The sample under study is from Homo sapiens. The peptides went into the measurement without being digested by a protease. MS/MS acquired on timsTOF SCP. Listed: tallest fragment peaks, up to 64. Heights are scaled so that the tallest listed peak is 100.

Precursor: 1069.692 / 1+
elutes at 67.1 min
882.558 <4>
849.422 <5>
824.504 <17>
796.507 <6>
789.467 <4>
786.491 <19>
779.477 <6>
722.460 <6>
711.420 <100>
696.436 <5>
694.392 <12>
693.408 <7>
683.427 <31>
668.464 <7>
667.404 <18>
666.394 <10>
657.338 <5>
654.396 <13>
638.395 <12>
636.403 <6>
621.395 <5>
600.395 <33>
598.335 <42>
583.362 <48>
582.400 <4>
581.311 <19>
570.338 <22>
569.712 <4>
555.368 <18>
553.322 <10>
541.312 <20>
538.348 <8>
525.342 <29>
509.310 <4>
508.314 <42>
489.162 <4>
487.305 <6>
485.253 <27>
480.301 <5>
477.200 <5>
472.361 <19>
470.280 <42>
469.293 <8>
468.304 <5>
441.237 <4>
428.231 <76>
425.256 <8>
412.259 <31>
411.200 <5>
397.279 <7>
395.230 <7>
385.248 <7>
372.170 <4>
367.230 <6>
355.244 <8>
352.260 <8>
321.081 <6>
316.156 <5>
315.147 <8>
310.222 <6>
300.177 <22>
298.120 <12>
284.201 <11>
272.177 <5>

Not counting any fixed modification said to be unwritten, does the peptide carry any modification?
No.

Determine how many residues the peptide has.
It has 9 residues.

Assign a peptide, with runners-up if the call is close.
GLLWQIIKV (confidence 99%)

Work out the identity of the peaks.
* 284.20 = b3
* 428.23 = int. LWQ
* 470.28 = b4
* 472.36 = y4
* 541.31 = int. LLWQ
* 570.34 = a5
* 581.31 = b5-17
* 598.34 = b5
* 600.40 = y5
* 683.43 = a6
* 693.41 = b6-18
* 694.39 = b6-17
* 711.42 = b6
* 786.49 = y6
* 796.51 = a7
* 824.50 = b7
* 882.56 = y7-17